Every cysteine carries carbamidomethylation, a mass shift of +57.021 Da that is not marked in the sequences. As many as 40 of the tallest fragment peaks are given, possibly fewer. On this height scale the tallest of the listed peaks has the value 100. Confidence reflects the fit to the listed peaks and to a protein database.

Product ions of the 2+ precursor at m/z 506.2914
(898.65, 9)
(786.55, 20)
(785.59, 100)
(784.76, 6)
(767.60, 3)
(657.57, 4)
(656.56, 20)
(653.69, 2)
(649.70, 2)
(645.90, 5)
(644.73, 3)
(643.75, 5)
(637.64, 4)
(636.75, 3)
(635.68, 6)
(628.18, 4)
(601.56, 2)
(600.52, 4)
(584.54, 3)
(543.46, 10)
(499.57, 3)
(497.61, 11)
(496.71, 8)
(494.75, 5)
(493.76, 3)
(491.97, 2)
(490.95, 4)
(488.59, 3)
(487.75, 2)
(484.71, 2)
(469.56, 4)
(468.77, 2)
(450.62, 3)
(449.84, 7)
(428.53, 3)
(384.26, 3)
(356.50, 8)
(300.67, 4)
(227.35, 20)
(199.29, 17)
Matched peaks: 785.59: y6, 656.56: y5, 786.55: y6 M+1, 227.35: b2, 199.29: a2, 497.61: precursor-H2O++, 543.46: y4, 898.65: y7, 356.50: b3, 657.57: y5 M+1, 469.56: b4, 428.53: y3, 584.54: b5, 767.60: y6-H2O
Assignment: ILELDQFK[+6.0201] (very high)
Formula: C41[13C]6H76N10O14; Calculated mass: 1010.5744 Da; Bonds covered: 5 of 7; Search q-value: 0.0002

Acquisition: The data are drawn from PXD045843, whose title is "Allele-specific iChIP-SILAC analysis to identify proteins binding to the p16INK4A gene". The sample derives from Homo sapiens. Experimental condition: strain: HCT116; material: cells; treatment: anti-FLAG immunoprecipitation (iChIP of p16INK4A locus). The protease used was trypsin. How were the spectra acquired? On LTQ Orbitrap Velos, using CID. Low-resolution MS/MS; allow 0.5 m/z on fragment masses.